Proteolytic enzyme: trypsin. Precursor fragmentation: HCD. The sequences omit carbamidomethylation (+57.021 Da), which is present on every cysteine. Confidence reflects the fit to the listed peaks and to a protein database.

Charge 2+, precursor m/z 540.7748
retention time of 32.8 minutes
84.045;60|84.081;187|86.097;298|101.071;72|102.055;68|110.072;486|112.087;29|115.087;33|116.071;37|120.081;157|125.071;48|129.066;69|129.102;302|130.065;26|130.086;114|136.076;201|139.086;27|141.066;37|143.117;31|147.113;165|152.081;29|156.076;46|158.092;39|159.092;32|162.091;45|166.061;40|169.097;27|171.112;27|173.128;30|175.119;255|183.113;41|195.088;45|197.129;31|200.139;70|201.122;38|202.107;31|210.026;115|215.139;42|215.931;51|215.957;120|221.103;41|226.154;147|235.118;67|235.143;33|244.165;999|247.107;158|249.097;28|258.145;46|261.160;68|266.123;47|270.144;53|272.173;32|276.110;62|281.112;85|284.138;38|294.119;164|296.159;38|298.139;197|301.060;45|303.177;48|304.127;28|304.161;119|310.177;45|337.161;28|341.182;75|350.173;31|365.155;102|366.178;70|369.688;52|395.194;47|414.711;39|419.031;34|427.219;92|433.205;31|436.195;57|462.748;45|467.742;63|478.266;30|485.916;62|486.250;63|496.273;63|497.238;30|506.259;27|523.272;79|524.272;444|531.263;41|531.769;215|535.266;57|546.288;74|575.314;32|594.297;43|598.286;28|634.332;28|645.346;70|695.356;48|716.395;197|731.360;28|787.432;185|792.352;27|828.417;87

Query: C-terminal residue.
Arginine (R).

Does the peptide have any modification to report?
Yes. What should be reported: formylation on the N-terminus.

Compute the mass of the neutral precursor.
1079.535 Da; that is (m/z − 1.00728) times 2.

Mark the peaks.
- 175.119: y1
- 304.161: y2
- 433.205: y3
- 546.288: y4
- 716.395: y6
- 787.432: y7
- 462.748: y8(2+)
- 294.119: b2
- 365.155: b3
- 436.195: b4
- 535.266: b5
- 158.092: y1-NH3
- 276.110: b2-H2O
- 129.066: a1
- 266.123: a2
- 337.161: a3
- 531.769: parent-H2O(2+)
- 84.045: imm(E-H2O)
- 86.097: imm(L/I)
- 101.071: imm(Q)
- 102.055: imm(E)
- 110.072: imm(H)
- 112.087: imm(R-NH3)

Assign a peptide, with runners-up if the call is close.
[Formyl]-QHAAVLEER
Match confidence: fairly confident, 90%
Alternative assignments: none found